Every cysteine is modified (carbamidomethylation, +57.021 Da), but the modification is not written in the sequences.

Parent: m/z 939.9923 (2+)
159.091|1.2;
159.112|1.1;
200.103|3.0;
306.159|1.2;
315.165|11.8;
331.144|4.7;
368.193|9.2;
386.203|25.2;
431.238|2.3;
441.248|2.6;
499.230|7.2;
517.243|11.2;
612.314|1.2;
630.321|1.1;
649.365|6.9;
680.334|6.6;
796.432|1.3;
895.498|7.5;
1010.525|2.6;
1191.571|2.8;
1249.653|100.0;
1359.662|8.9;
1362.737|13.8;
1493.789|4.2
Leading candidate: SVQAMLPAADVFPYTIR - 99%
Mods: none | Molecular formula: C86H135N21O24S | Precursor error: -0.5 ppm | Matched intensity: 89% | Backbone bonds with an ion: 8 of 16 | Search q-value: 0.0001 | Source protein: Polyribonucleotide nucleotidyltransferase (pnp, Q88DW0) | Species: Pseudomonas putida | Order taken from the database: S1-Q3, P7-A9, P13-R17
Ion assignments:
| m/z | ion |
|---|---|
| 1249.653 | y11 |
| 386.203 | b4 |
| 1362.737 | y12 |
| 315.165 | b3 |
| 517.243 | b5 |
| 368.193 | b4-H2O |
| 895.498 | y7 |
| 499.230 | b5-H2O |
| 649.365 | y5 |
| 331.144 | QAM internal |
| 1493.789 | y13 |
| 200.103 | QA internal |
| 1010.525 | y8 |
| 796.432 | y6 |
| 612.314 | b6-H2O |
| 630.321 | b6 |
| 159.112 | a2 |

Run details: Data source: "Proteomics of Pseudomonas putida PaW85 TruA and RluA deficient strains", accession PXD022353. Origin (species): Pseudomonas putida KT2440. The sample: strain: PaW85 (KT2440 isogenic); material: whole cells; genotype: truA deletion; medium: M9 glucose + casamino acids; time: mid-log phase. Digestion was done with trypsin. MS instrument: LTQ Orbitrap XL.